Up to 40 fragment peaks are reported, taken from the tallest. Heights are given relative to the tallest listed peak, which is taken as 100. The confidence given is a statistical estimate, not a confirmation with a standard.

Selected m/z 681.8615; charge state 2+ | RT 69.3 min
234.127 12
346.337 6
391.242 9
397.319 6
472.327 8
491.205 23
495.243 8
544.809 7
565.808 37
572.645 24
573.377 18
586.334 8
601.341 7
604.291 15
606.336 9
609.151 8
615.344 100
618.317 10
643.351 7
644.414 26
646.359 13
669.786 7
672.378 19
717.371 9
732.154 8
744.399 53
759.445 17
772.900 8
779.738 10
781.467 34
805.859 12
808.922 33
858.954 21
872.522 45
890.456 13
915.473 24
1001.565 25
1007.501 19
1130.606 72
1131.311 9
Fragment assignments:
ion	m/z
y(4)	491.205
y(5) +L	604.291
y(6) +L	717.371
b(7)	646.359
b(8) +L	759.445
b(9) +L	872.522
b(10) +E	1001.565
b(11) +E	1130.606
Putative peptide: IIGFGSALLEEVD
Certainty: 0.90
Mods: none
Precursor mass error: +0.4 ppm
Matched intensity: 27%
Protein match: AP-2 complex subunit alpha-2 (AP2A2, O94973)
Protein positions: 870-882

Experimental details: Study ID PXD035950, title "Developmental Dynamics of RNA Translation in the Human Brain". Sample species: Homo sapiens. Conditions of this sample: material: cerebral cortex; time: adult. Proteolysis was carried out with trypsin. Instrument: LTQ Orbitrap Velos; fragmentation: CID.